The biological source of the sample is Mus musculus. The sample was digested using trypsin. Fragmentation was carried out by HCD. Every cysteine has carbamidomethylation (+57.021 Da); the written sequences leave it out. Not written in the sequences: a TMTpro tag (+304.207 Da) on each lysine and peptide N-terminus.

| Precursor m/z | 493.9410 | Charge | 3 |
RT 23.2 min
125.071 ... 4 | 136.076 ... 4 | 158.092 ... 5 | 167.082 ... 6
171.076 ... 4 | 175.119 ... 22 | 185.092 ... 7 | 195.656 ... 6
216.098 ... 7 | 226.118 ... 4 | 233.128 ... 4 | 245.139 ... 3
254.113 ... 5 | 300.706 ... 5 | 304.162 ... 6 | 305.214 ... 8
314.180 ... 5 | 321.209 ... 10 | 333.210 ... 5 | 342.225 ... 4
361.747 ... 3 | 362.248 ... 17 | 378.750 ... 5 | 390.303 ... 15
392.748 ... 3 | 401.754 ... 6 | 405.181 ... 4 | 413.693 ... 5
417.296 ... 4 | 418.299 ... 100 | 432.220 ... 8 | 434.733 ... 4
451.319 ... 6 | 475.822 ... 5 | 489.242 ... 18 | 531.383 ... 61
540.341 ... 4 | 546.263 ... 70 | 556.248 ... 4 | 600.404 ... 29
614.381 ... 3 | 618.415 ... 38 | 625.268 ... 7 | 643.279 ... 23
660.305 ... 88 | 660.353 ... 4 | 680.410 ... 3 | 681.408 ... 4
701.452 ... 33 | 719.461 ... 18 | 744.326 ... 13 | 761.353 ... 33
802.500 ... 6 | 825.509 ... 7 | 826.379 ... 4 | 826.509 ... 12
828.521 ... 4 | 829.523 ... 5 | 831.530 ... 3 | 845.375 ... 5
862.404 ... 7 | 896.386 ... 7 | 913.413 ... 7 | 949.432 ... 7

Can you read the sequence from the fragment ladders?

Taking the precursor at m/z 493.9410 with its charge of 3+, we get a neutral mass of 1478.801 Da.

Beginning at water plus a proton (19.018), read the y ions from the C-terminus:
y1 175.119: +156.101 = R
y2 304.162: +129.043 = E
y3 432.220: +128.058 = Q
y4 489.242: +57.022 = G
y5 546.263: +57.021 = G
y6 660.305: +114.042 = N
y7 761.353: +101.048 = T
y8 862.404: +101.051 = T
y9 949.432: +87.028 = S
What is left from the last y ion to MH+: 530.38 = perhaps L/I + L/I, after taking off the terminal +304.21

b ions in order from the N-terminus, measured from a proton (1.007):
b1 418.299: +417.292 = L/I with the terminal +304.21
b2 531.383: +113.084 = L/I
b3 618.415: +87.032 = S
b4 719.461: +101.046 = T

With a calculated mass of 1478.801 Da, IISTTNGGQER is the matched peptide. Telling L from I takes more than these masses.

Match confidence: high
Assignments:
y(1)	175.12
y(2)	304.16
y(3)	432.22
y(4)	489.24
y(5)	546.26
y(6)	660.31
y(7)	761.35
y(8)	862.40
y(9)	949.43
b(1)	418.30
b(2)	531.38
b(3)	618.42
b(4)	719.46
y(1)-17	158.09
y(6)-17	643.28
y(7)-17	744.33
y(8)-17	845.38
b(3)-18	600.40
b(4)-18	701.45
b(5)-18	802.50
a(1)	390.30
internal TN	216.10
intact tag	305.21